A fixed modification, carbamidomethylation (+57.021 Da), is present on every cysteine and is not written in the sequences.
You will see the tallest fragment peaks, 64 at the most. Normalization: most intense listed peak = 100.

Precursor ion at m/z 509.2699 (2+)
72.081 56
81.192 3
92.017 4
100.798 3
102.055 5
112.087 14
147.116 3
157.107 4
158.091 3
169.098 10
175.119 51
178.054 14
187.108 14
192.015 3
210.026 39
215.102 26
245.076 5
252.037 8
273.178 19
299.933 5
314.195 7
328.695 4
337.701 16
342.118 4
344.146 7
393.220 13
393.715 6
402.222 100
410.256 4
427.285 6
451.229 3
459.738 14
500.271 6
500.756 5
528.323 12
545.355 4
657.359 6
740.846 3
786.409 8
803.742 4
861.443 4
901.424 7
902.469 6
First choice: VDEETLRR, confident
Mods: none
Theoretical neutral mass: 1016.5251 Da
Precursor error: +0.2 ppm
Share of listed intensity explained: 78%
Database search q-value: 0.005
Source protein: Aspartate--ammonia ligase (asnA, Q97NQ0)
Location: 256-263
Observed mass: 1016.525 Da
Fragment ions:
y6++	402.222
imm(V)	72.081
y1+	175.119
b2+	215.102
y4++	273.178
y5++	337.701
a2+	187.108
y7++	459.738
imm(R-NH3)	112.087
y6-H2O++	393.220
y4-NH3+	528.323
y6-NH3+	786.409
b3+	344.146
y7-NH3+	901.424
y2-NH3+	314.195
y5-NH3+	657.359
y6-NH3++	393.715
y3-NH3+	427.285
precursor-H2O++	500.271
imm(E)	102.055
internal DE	245.076
precursor-NH3++	500.756
y1-H2O+	157.107
y4+	545.355
y5-H2O++	328.695
y1-NH3+	158.091
y7-NH3++	451.229

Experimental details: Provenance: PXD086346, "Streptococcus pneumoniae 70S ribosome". Taxon: Streptococcus pneumoniae TIGR4. The sample: strain: TIGR4; material: purified 70S ribosome; extract: in-gel trypsin digest, three gel slices. Proteins were proteolysed with trypsin. For these measurements the instrument was Q Exactive HF.